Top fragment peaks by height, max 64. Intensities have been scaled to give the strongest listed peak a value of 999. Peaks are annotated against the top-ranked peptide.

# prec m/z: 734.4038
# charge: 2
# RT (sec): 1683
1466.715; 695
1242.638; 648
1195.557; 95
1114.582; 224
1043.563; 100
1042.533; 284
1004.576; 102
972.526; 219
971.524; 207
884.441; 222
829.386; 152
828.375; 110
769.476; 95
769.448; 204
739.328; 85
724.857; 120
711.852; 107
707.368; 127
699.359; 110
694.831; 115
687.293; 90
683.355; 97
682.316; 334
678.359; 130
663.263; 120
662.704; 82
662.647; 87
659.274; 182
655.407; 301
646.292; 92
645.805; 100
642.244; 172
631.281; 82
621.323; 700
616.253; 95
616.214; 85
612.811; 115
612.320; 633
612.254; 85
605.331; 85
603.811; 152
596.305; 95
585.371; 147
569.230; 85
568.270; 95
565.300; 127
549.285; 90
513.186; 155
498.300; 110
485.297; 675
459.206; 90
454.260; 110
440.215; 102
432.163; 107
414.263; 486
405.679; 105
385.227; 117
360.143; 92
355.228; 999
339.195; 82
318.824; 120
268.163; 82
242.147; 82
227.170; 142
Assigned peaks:
355.228	b3
621.323	y13^2
485.297	y5
612.320	y13-H2O^2
414.263	y4
655.407	y7
1042.533	y11
884.441	b9
972.526	y10+i
971.524	y10
769.448	y8
227.170	b2
385.227	y8^2
612.811	y13-NH3^2
699.359	b7
242.147	internal AVA
268.163	internal VAP
Candidate: LIQAADSNAVAPAVK
Conf.: 0.99
Calculated mass: 1466.8093 Da | Precursor mass error: -11.1 ppm | Cleavages seen: 9 of 14 | Neutral mass: 1466.793 Da | Specificity: one end was not made by the enzyme

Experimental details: Digestion protease: trypsin.